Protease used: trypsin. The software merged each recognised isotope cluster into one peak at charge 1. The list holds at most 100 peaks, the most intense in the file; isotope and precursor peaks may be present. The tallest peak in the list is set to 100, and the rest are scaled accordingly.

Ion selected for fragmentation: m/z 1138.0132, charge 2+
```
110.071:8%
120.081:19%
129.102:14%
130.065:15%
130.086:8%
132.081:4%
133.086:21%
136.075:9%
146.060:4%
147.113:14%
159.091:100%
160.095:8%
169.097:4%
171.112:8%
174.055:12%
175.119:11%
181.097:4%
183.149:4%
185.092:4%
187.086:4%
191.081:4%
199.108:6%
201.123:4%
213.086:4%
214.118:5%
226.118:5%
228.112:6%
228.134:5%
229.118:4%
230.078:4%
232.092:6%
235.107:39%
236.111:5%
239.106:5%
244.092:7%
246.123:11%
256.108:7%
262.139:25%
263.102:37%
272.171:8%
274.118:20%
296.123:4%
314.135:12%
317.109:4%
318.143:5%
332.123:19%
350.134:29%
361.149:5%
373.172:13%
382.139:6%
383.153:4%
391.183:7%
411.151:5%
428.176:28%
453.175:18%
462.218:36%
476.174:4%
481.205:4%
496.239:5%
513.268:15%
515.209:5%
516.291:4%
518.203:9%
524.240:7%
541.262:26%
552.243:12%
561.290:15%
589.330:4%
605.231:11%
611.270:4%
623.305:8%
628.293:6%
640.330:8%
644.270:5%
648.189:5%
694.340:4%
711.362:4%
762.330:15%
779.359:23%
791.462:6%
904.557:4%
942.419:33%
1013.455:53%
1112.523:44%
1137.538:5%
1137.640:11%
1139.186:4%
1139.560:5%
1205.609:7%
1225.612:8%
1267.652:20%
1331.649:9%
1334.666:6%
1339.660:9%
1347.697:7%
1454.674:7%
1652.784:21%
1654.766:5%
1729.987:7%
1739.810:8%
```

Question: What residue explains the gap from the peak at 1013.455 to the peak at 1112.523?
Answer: The match is valine (V): gap 99.068, residue mass 99.068.

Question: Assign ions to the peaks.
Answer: 147.113 (y1 +K) | 262.139 (y2 +D) | 391.183 (y3 +E) | 462.218 (y4 +A) | 561.290 (y5 +V) | 779.359 (y6 +W[Dioxidation]) | 942.419 (y7 +Y) | 1013.455 (y8 +A) | 1112.523 (y9 +V) | 1225.612 (y10 +I) | 1339.660 (y11 +N) | 1454.674 (y12 +D) | 1652.784 (y14 +PT) | 1739.810 (y15 +S) | 263.102 (b2 +DF) | 350.134 (b3 +S) | 129.102 (y1-18) | 130.086 (y1-17) | 373.172 (y3-18) | 762.330 (y6-17) | 332.123 (b3-18) | 518.203 (b4-18) | 605.231 (b5-18) | 235.107 (a2) | 171.112 (internal VA) | 181.097 (internal PT-18) | 185.092 (internal SP) | 199.108 (internal PT) | 228.134 (internal NI) | 230.078 (internal DN) | 246.123 (internal SW-28) | 256.108 (internal SW-18) | 274.118 (internal SW) | 296.123 (internal PTD-18) | 314.135 (internal PTD) | 318.143 (internal W[Dioxidation]V) | 361.149 (internal SWS) | 382.139 (internal YW[Dioxidation]) | 428.176 (internal PTDN) | 453.175 (internal AYW[Dioxidation]) | 481.205 (internal YW[Dioxidation]V) | 541.262 (internal PTDNI) | 552.243 (internal VAYW[Dioxidation]) | 640.330 (internal PTDNIV) | 120.081 (immonium F) | 136.075 (immonium Y) | 159.091 (immonium W) | 160.095 (immonium W iso1) | 236.111 (a2 iso1)

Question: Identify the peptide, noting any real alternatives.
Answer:
1. DFSWSPTDNIVAYW[Dioxidation]VAEDK - 90%

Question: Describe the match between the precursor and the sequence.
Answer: Error +0.1 ppm vs. calculated m/z 1138.0131.

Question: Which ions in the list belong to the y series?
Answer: y1, y2, y3, y4, y5, y6, y7, y8, y9, y10, y11, y12, y14 and y15.